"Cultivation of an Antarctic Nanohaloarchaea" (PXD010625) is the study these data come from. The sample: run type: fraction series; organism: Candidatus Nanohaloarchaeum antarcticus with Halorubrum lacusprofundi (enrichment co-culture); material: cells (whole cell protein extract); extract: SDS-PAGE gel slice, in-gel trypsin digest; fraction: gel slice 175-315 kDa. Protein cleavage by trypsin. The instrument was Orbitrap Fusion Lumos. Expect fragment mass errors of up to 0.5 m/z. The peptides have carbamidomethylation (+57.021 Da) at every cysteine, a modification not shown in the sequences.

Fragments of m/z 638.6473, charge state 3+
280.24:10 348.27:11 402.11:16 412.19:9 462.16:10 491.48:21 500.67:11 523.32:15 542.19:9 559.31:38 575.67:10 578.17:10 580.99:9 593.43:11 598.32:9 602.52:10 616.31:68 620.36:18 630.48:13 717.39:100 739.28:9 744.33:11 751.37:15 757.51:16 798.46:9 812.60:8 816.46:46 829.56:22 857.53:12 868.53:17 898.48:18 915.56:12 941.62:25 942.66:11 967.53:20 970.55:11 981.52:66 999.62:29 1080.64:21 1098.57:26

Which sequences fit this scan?
IPFYDDFTVVTGPNGSGK
Confidence in the match: confident, 99%
Also possible: none close

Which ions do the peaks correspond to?
717.39: y8 | 616.31: y7 | 981.52: b8-H2O | 816.46: y9 | 559.31: y6 | 999.62: b8 or y11-NH3 | 1098.57: b9 | 898.48: b7 | 751.37: b6 | 915.56: y10 | 348.27: y4 | 280.24: y6++ | 462.16: y5 | 798.46: y9-H2O | 598.32: y7-H2O | 812.60: b15++